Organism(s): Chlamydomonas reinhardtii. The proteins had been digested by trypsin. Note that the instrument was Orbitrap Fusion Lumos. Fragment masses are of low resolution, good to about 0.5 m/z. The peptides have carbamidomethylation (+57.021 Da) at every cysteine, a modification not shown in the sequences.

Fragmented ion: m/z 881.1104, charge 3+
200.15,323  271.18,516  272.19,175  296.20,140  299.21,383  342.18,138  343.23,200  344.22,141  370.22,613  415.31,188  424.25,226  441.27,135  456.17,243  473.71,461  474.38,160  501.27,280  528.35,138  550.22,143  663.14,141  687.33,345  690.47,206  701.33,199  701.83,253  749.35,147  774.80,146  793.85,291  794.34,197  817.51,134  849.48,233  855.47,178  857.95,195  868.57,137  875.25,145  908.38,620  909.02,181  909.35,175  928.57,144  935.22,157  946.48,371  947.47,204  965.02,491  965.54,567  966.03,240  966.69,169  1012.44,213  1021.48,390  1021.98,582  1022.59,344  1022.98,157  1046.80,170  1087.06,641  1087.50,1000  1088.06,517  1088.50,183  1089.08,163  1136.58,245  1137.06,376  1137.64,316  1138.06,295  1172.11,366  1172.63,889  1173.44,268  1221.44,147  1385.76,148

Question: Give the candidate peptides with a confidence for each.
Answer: AGAVAVMIITQANPGWDGSDSTRAPR
ID confidence: 0.99
Close rivals: none close

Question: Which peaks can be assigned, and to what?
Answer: y2 272.19; y3 343.23; y6 687.33; y9 946.48; y9++ 473.71; y13++ 701.83; y15++ 793.85; y16++ 857.95; y17++ 908.38; y18++ 965.02; y20++ 1087.50; y21++ 1137.06; y22++ 1172.11; b3 200.15; b4 299.21; b5 370.22; b11++ 528.35; y14-H2O++ 749.35; a4 271.18; a5 342.18; a6 441.27; y19++ or b21++ 1021.48; p-H2O+++ 875.25; y9 iso1 947.47